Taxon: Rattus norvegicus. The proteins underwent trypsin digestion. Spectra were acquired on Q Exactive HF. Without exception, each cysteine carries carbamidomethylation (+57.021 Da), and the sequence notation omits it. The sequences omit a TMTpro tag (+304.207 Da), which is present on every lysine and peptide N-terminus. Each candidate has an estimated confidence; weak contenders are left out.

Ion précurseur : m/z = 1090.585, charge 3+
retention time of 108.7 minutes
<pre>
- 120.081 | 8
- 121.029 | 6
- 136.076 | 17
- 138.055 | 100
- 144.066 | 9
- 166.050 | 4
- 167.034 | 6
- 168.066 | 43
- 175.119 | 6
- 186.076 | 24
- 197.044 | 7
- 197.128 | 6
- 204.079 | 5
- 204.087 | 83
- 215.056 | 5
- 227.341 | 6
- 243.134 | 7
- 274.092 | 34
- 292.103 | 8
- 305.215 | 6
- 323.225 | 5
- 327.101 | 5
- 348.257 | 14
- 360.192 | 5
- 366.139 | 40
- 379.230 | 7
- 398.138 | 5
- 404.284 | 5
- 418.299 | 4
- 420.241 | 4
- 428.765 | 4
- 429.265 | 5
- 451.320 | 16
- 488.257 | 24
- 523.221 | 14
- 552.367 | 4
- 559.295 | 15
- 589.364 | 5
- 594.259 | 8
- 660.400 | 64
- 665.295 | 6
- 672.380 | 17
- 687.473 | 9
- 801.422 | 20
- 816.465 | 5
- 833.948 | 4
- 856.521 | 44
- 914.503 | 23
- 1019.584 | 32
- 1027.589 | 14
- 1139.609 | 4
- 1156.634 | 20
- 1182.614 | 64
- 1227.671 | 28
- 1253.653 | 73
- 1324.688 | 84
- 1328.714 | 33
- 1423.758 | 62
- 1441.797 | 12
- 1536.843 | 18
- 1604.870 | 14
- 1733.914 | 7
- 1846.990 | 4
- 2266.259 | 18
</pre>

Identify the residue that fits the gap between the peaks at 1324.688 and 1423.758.
The interval measures 99.070 and matches valine (V), residue mass 99.068.

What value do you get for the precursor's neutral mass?
3268.733 Da. Working: subtract the proton mass 1.00728 from the m/z, then multiply by 3.

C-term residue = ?
Arginine, R.

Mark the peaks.
* 175.119 = y1
* 488.257 = y5
* 559.295 = y6
* 672.380 = y7
* 801.422 = y8
* 914.503 = y9
* 1027.589 = y10
* 1156.634 = y11
* 1227.671 = y12
* 1328.714 = y13
* 1441.797 = y14
* 1604.870 = y15
* 1733.914 = y16
* 1846.990 = y17
* 404.284 = b1
* 589.364 = b4
* 660.400 = b5
* 856.521 = b7
* 1019.584 = b8
* 1182.614 = b9
* 1253.653 = b10
* 1324.688 = b11
* 1423.758 = b12
* 1536.843 = b13
* 1139.609 = y11-NH3
* 197.128 = internal-PV
* 243.134 = internal-LE
* 327.101 = internal-YM[Dioxidation]
* 360.192 = internal-PVY
* 398.138 = internal-YM[Dioxidation]A
* 523.221 = internal-PVYM[Dioxidation]
* 594.259 = internal-PVYM[Dioxidation]A
* 665.295 = internal-PVYM[Dioxidation]AA
* 136.076 = immonium Y
* 305.215 = whole tag

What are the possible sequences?
VGAGAPVYM[Dioxidation]AAVLEYLTAEILELAGNAAR
Confidence: 0.90

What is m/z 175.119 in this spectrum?
That peak, m/z 175.119, is y1: the last residue (R), charge 1+.